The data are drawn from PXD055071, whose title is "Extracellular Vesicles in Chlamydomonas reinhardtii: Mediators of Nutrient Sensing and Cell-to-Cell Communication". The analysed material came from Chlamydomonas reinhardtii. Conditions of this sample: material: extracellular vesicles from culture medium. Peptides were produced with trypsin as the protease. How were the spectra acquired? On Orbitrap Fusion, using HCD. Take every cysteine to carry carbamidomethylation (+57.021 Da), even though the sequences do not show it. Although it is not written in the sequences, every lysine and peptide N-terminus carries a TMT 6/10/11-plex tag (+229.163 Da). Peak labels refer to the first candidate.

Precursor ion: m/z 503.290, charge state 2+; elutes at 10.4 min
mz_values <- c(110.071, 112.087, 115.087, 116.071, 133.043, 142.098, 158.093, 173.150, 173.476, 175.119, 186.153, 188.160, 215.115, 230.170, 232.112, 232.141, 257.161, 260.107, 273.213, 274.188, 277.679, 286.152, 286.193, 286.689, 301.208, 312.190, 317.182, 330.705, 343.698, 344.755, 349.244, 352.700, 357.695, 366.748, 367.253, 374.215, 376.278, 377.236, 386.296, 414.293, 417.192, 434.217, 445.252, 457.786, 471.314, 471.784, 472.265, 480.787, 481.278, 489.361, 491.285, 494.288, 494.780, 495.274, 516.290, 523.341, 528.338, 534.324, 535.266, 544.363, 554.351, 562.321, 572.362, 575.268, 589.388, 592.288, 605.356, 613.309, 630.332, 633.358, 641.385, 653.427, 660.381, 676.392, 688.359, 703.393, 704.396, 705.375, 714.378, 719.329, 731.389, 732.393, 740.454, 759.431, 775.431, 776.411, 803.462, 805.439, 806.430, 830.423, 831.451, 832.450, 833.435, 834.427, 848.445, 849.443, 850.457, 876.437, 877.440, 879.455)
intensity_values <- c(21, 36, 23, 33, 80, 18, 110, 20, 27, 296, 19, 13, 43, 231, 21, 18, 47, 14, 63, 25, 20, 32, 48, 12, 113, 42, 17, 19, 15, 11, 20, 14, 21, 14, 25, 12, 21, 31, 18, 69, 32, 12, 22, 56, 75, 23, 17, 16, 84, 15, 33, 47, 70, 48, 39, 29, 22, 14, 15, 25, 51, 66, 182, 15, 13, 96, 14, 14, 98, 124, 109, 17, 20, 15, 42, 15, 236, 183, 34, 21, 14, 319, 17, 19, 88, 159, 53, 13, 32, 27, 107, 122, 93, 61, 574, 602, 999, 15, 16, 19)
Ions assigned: 175.119 -> y1 +R; 274.188 -> y2 +V; 434.217 -> y3 +C; 535.266 -> y4 +T; 592.288 -> y5 +G; 705.375 -> y6 +L; 301.208 -> b1 +A; 414.293 -> b2 +L; 471.314 -> b3 +G; 572.362 -> b4 +T; 732.393 -> b5 +C; 158.093 -> y1-NH3; 257.161 -> y2-NH3; 417.192 -> y3-NH3; 554.351 -> b4-H2O; 714.378 -> b5-H2O; 273.213 -> a1; 386.296 -> a2; 544.363 -> a4; 704.396 -> a5; 494.288 -> precursor-H2O++; 494.780 -> precursor-NH3++; 112.087 -> imm(R-NH3); 133.043 -> imm(C(cam)); 230.170 -> intact tag
Call: ALGTCVR 99%
Modified residues: only the fixed ones | Calculated mass: 1004.5640 Da | Intensity explained: 35% | Bonds covered: 6 of 6 | Taxon: Chlamydomonas reinhardtii | Stretches of unproven order: none